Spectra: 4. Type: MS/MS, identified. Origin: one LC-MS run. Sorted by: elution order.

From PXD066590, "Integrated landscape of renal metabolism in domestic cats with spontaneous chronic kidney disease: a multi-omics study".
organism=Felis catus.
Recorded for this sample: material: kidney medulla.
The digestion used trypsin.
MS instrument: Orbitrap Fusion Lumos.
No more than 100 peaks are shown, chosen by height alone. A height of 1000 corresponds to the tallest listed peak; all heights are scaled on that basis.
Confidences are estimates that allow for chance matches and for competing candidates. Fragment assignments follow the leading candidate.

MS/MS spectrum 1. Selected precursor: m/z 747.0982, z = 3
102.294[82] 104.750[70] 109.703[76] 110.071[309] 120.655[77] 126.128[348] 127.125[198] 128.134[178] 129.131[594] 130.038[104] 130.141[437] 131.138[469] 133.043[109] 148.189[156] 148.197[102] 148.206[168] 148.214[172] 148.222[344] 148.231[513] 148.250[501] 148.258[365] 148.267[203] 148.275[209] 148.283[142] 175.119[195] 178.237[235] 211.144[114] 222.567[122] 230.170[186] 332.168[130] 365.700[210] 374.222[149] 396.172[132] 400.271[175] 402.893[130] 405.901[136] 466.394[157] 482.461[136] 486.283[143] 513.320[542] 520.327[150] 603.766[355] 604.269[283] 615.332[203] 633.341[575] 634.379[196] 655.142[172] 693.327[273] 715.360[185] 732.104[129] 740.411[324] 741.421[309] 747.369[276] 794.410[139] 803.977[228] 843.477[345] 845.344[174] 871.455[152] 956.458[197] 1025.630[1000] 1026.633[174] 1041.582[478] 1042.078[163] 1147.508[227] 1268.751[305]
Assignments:
1025.630 y7
129.131 tag reporter
633.341 b5
513.320 y7++
131.138 tag reporter
130.141 tag reporter
126.128 tag reporter
843.477 b7
1268.751 y10
803.977 y13++
615.332 b5-H2O
127.125 tag reporter
175.119 y1
230.170 whole tag
128.134 tag reporter
400.271 y5++
1026.633 y7 13C
374.222 b2
Best hit: (tmt)-GSASTPIQGSVPEGK(tmt)PLR
Confidence: 0.90
Other contenders: none close
Mods: a TMT 6/10/11-plex tag on the N-terminus and a TMT 6/10/11-plex tag on K15
Explained intensity: 40%

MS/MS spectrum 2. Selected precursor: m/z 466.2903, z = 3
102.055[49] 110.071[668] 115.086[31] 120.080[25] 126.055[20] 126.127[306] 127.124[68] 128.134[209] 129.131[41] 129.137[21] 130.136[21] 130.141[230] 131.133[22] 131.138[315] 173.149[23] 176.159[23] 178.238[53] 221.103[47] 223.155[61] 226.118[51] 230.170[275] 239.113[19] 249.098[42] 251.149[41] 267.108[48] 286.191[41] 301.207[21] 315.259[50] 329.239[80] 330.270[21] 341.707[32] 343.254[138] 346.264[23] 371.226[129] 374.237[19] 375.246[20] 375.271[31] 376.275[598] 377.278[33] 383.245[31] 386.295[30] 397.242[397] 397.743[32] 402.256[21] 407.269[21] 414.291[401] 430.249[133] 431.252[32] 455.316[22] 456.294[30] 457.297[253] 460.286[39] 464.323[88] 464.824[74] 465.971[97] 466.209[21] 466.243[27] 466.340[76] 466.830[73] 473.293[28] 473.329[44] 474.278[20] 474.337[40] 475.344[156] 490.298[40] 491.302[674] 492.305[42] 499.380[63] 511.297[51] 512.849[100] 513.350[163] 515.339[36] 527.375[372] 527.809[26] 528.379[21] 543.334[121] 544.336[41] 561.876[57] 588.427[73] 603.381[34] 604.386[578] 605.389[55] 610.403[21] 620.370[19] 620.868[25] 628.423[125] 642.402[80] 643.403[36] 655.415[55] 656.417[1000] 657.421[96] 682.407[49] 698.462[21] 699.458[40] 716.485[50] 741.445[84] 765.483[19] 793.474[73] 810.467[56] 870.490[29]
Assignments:
656.417 b4
491.302 y2
110.071 immonium H
376.275 y1
604.386 y3
414.291 b2
397.242 b5++
527.375 b3
131.138 tag reporter
126.127 tag reporter
230.170 whole tag
130.141 tag reporter
128.134 tag reporter
343.254 b1
371.226 y4++
628.423 a4
657.421 b4 13C
741.445 y4
793.474 b5
127.124 tag reporter
499.380 a3
223.155 int(HL-CO)
605.389 y3 13C
511.297 b7++
315.259 a1
102.055 immonium E
267.108 int(EH)
249.098 int(EH-H2O)
492.305 y2 13C
129.131 tag reporter
251.149 int(HL)
460.286 precursor-H2O+++
377.278 y1 13C
397.743 b5++ 13C
386.295 a2
870.490 y5
473.293 y2-H2O
527.809 y7++
131.133 tag reporter
129.137 tag reporter
130.136 tag reporter
528.379 b3 13C
474.278 y2-NH3
765.483 a5
239.113 int(EH-CO)
Best hit: (tmt)-IAIEHLDK(tmt)
Confidence: 0.99
Other contenders: none close
Mods: a TMT 6/10/11-plex tag on the N-terminus and a TMT 6/10/11-plex tag on K8
Explained intensity: 72%

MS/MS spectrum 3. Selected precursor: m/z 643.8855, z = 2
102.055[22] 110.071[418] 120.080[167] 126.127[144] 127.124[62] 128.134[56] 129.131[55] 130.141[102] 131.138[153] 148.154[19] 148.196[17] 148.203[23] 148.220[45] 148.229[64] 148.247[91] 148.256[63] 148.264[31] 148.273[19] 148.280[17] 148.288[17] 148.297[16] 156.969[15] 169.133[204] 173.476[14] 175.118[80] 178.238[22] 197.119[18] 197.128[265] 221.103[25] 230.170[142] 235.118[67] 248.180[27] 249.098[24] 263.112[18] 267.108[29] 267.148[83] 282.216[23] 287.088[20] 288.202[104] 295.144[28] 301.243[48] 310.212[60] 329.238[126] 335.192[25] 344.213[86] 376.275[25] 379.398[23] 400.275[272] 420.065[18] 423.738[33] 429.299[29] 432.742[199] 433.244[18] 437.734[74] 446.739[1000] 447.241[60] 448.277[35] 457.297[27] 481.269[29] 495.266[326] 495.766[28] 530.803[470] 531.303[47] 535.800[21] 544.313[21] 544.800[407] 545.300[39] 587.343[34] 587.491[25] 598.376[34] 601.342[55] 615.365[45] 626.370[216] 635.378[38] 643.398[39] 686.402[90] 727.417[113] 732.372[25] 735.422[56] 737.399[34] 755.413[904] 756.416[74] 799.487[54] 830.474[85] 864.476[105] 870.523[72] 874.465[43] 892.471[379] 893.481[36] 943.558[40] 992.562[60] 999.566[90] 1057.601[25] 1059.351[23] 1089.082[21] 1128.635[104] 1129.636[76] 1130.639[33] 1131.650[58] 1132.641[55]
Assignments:
131.138 tag reporter
126.127 tag reporter
230.170 whole tag
288.202 y2
130.141 tag reporter
686.402 b5
999.566 b8
344.213 b1
830.474 y8
175.118 y1
870.523 b7
127.124 tag reporter
128.134 tag reporter
129.131 tag reporter
799.487 b6
615.365 b4
943.558 y9
429.299 a2
457.297 b2
102.055 immonium E
Best hit: (tmt)-NLGTALAELR
Confidence: 0.90
Other contenders: none close
Mods: a TMT 6/10/11-plex tag on the N-terminus
Explained intensity: 16%

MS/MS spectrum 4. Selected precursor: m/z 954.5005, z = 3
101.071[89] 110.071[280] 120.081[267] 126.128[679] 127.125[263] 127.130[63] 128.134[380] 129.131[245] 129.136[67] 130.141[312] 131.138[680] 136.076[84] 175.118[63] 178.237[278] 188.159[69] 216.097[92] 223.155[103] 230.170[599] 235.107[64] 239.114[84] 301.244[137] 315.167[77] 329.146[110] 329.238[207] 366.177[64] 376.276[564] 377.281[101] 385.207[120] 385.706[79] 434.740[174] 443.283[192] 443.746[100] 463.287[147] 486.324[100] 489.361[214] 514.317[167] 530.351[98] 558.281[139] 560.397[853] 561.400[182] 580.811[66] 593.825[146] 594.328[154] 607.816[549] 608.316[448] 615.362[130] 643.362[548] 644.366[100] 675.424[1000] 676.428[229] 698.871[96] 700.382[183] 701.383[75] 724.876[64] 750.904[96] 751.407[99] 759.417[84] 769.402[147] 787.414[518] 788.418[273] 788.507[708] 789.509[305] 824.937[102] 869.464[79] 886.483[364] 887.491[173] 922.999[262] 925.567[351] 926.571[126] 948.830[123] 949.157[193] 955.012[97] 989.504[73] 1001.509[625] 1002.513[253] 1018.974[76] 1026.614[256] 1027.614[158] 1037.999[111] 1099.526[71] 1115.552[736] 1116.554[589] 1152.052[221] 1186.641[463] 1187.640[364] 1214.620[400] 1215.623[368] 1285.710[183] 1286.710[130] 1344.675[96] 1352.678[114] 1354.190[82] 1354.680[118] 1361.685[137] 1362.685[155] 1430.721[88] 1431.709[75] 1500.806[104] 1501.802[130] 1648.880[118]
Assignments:
675.424 y4
560.397 y3
1115.552 b9
788.507 y5
131.138 tag reporter
126.128 tag reporter
1001.509 b8
230.170 whole tag
1116.554 b9 13C
376.276 y1
643.362 b4
787.414 b6
1186.641 y8
1214.620 b10
128.134 tag reporter
1215.623 b10 13C
1187.640 y8 13C
886.483 b7
925.567 y6
130.141 tag reporter
789.509 y5 13C
110.071 immonium H
788.418 b6 13C
120.081 immonium F
127.125 tag reporter
1026.614 y7
1002.513 b8 13C
129.131 tag reporter
676.428 y4 13C
489.361 y2
329.238 b1
949.157 precursor-NH3+++ 13C
443.283 b2
700.382 b5
1285.710 y9
561.400 y3 13C
887.491 b7 13C
514.317 b3
1027.614 y7 13C
1362.685 b11 13C
594.328 y8++ 13C
769.402 b6-H2O
463.287 y6++
593.825 y8++
301.244 a1
1361.685 b11
615.362 a4
1286.710 y9 13C
1501.802 y11 13C
926.571 y6 13C
948.830 precursor-NH3+++
329.146 int(VDN)
1500.806 y11
377.281 y1 13C
644.366 b4 13C
486.324 a3
751.407 y11++ 13C
1344.675 b11-NH3
750.904 y11++
698.871 y10-NH3++
216.097 int(SQ)
101.071 immonium Q
1430.721 b12-H2O
239.114 int(TH)
759.417 a6
869.464 b7-NH3
315.167 int(SQV)
701.383 b5 13C
129.136 tag reporter
235.107 int(FS)
366.177 int(HLD)
127.130 tag reporter
Best hit: (tmt)-VNAEGSVDNVFSQVC(cam)THLDALK(tmt)
Confidence: 0.99
Other contenders: none close
Mods: a TMT 6/10/11-plex tag on the N-terminus, carbamidomethylation on C15 and a TMT 6/10/11-plex tag on K22
Explained intensity: 83%